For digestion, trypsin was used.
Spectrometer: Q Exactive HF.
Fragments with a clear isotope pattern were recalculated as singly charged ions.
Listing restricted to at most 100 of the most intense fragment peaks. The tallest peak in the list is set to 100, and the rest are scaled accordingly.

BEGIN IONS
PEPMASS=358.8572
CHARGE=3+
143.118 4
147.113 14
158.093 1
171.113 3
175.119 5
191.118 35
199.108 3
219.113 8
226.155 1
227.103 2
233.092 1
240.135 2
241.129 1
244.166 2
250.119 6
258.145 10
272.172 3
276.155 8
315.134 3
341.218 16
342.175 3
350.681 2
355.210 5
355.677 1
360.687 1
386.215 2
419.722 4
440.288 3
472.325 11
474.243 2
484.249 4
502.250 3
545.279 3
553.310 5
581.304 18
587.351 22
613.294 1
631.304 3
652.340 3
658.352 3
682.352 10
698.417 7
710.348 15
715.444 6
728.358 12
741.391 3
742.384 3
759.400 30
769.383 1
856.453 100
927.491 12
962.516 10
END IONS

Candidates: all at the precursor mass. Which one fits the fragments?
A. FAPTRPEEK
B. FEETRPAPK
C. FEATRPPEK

The answer is A.

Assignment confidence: almost certain
Assigned peaks: y1+ = 147.113, y2+ = 276.155, y4+ = 502.250, y5+ = 658.352, y6+ = 759.400, y7+ = 856.453, y8+ = 927.491, b2+ = 219.113, y2-H2O+ = 258.145, y6-H2O+ = 741.391, y7-H2O++ = 419.722, a2+ = 191.118, PT-CO internal = 171.113, PT internal = 199.108, PE internal = 227.103, PTR internal = 355.210, TRPE internal = 484.249, PTRPE internal = 581.304, PTRPEE internal = 710.348